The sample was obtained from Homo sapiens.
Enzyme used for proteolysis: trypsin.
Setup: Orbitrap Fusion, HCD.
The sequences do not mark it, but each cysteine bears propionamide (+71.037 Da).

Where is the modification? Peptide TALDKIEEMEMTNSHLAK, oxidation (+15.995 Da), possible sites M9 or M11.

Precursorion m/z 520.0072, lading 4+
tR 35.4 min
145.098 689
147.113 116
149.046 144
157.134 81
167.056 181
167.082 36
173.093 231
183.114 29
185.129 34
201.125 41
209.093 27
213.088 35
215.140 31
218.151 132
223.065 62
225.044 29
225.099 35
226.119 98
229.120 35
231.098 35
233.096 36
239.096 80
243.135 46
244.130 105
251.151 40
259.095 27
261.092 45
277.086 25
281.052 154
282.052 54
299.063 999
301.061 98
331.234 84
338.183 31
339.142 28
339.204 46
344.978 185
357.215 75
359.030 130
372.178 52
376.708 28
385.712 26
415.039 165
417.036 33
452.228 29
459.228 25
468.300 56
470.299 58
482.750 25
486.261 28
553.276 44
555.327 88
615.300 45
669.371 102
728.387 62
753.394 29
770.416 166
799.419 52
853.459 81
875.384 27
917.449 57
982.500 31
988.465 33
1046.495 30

Supporting ion data: y8 2+ at 459.228, y8 at 917.449 and y9 at 1046.495. Fit: M11, not M9. The modification is on M11: TALDKIEEMEM(ox)TNSHLAK.

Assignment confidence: very high
Assigned peaks:
147.113	y1
218.151	y2
331.234	y3
468.300	y4
555.327	y5
669.371	y6
770.416	y7
385.712	y7 2+
917.449	y8
459.228	y8 2+
1046.495	y9
988.465	y17 2+
173.093	b2
201.125	y2-NH3
753.394	y7-NH3
376.708	y7-H2O 2+
853.459	y8-CH4SO
982.500	y9-CH4SO
145.098	a2
338.183	int(SHL)
339.142	int(NSH)
357.215	int(LDK)
372.178	int(IEE)
452.228	int(NSHL)
470.299	int(LDKI)